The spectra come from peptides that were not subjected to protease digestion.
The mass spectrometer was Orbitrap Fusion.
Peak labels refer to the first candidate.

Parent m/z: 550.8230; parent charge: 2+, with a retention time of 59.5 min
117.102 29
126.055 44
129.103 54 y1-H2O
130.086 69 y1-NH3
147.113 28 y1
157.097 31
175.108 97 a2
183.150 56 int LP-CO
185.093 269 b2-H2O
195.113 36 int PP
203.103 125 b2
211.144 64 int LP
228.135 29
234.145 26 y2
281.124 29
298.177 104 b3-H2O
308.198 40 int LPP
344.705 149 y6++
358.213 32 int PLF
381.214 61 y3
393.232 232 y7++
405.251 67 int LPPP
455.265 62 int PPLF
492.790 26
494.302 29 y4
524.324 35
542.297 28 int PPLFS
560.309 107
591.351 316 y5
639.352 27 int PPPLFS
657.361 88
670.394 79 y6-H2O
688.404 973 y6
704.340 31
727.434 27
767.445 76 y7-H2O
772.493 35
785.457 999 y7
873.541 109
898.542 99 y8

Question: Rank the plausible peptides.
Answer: TTLPPPLFSK
Certainty: 0.99
Other possibilities: none in contention

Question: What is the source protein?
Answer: GPI ethanolamine phosphate transferase 2, catalytic subunit (PIGG, Q5H8A4), residues 58 to 67.

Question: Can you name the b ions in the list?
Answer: b2.

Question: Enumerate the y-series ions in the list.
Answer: y1, y2, y3, y4, y5, y6, y7 and y8.